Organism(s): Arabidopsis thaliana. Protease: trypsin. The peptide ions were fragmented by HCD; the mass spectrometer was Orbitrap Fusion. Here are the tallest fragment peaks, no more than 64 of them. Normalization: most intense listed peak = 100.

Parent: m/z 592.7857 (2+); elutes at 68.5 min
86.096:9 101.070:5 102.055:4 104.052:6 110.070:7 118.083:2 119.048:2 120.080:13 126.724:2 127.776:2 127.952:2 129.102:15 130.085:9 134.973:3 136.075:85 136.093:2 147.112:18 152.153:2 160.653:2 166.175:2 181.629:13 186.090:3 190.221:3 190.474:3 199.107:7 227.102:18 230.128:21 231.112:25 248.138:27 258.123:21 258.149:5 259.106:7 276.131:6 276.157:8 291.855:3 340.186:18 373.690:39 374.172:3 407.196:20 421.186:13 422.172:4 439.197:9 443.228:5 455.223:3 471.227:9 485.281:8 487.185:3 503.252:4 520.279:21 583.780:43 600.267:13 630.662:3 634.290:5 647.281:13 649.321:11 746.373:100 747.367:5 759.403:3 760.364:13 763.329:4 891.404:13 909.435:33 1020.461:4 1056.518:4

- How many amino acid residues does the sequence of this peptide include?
  A total of 9 residues.

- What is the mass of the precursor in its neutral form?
  1183.557 Da = 2 × (m/z − 1.00728).

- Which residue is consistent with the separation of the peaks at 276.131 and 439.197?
  Gap 163.066: tyrosine (Y), residue mass 163.063.

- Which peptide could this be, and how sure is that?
  QFYPEIMEK 0.99

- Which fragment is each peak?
  746.373  y6
136.075  imm. Y
583.780  parent-H2O^2
373.690  y6^2
248.138  a2
520.279  y4
258.123  b2-H2O
407.196  y3
227.102  internal PE
147.112  y1
340.186  internal PEI
129.102  y1-H2O
760.364  b6-H2O
647.281  b5-H2O
421.186  b3-H2O
120.080  imm. F
891.404  b7-H2O
600.267  internal PEIME
649.321  y5
439.197  b3
86.096  imm. L/I
471.227  internal PEIM
130.085  y1-NH3
276.157  y2
199.107  internal PE-CO
259.106  b2-NH3
104.052  imm. M
276.131  b2
101.070  a1
258.149  y2-H2O
422.172  b3-NH3
503.252  y4-NH3
1056.518  y8
102.055  imm. E
1020.461  b8-H2O
374.172  internal EIM
455.223  y7^2

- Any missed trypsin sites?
  No.

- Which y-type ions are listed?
  y1, y2, y3, y4, y5, y6, y7 and y8.

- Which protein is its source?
  Selenium-binding protein 1 (SBP1, O23264), residues 430 to 438; it is shared, with other genes numbering 6.